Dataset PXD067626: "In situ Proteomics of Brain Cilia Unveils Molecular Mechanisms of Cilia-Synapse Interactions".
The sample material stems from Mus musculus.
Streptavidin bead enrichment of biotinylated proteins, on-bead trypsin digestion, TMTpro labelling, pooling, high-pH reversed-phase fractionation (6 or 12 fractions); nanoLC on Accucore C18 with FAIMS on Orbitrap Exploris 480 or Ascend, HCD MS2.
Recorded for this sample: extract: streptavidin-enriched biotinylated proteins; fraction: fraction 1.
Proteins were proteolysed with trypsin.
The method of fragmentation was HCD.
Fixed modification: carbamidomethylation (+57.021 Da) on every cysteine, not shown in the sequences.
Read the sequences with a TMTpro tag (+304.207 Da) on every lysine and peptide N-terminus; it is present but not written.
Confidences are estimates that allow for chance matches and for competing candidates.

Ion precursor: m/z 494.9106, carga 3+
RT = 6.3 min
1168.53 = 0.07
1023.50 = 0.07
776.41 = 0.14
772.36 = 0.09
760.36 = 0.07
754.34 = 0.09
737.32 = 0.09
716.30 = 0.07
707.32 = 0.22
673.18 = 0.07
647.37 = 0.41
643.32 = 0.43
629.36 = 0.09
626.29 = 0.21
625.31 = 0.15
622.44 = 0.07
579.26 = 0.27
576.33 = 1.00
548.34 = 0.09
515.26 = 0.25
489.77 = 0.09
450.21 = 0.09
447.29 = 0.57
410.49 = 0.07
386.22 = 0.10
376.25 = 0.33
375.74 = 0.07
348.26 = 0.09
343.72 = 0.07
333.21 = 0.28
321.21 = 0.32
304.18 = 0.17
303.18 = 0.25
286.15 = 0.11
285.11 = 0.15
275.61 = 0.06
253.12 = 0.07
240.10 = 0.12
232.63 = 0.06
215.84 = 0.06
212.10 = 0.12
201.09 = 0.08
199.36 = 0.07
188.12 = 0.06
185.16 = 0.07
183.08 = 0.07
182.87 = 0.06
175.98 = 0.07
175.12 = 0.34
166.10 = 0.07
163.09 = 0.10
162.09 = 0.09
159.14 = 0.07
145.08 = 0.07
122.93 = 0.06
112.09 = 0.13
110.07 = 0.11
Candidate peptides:
* AAEAEQEM[+15.9949]QR, probability 99%
Modifications: oxidation on M8
Fragment ions:
  112.09 imm. R-NH3
  175.12 y1
  183.08 int(AE-H2O)
  201.09 int(AE)
  286.15 y2-NH3
  303.18 y2
  348.26 a1
  376.25 b1
  386.22 y3-CH4SO
  447.29 b2
  450.21 y3
  515.26 y4-CH4SO
  548.34 a3
  576.33 b3
  579.26 y4
  629.36 b4-H2O
  643.32 y5-CH4SO
  647.37 b4
  707.32 y5
  772.36 y6-CH4SO
  776.41 b5